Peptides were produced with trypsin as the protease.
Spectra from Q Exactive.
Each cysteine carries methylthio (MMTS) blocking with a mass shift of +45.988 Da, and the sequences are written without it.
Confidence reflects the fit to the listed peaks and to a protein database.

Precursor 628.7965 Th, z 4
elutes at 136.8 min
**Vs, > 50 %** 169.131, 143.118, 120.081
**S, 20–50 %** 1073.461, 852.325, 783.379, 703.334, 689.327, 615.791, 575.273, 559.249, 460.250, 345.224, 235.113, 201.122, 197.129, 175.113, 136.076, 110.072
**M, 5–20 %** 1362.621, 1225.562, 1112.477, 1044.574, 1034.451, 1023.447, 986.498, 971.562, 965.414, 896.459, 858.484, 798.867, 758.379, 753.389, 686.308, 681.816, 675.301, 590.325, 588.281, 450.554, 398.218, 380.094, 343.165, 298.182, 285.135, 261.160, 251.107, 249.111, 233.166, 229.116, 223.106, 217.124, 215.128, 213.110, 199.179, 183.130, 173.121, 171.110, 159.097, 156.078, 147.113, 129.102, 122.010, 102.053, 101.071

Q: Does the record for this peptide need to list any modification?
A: None.

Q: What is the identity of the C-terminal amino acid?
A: Arginine, R.

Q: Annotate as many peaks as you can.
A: imm Q = 101.07 | imm E = 102.05 | imm H = 110.07 | imm F = 120.08 | a2 = 143.12 | int(PV-CO) = 169.13 | b2 = 171.11 | int(PV) = 197.13 | int(VT) = 201.12 | int(EV) = 229.12 | int(LF) = 261.16 | y6-H2O^2 = 343.17 | y3 = 345.22 | int(TCE) = 380.09 | int(HLF) = 398.22 | y4 = 460.25 | y5 = 575.27 | y11^2 = 681.82 | y6-NH3 = 686.31 | y6 = 703.33 | y13^2 = 798.87 | y7 = 852.33 | y8 = 965.41 | y18^2 = 1073.46 | y9 = 1112.48 | y10 = 1225.56 | y11 = 1362.62

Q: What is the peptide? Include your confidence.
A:
1) GIPVTCEVAPHHLFLCQDDLGR | 0.99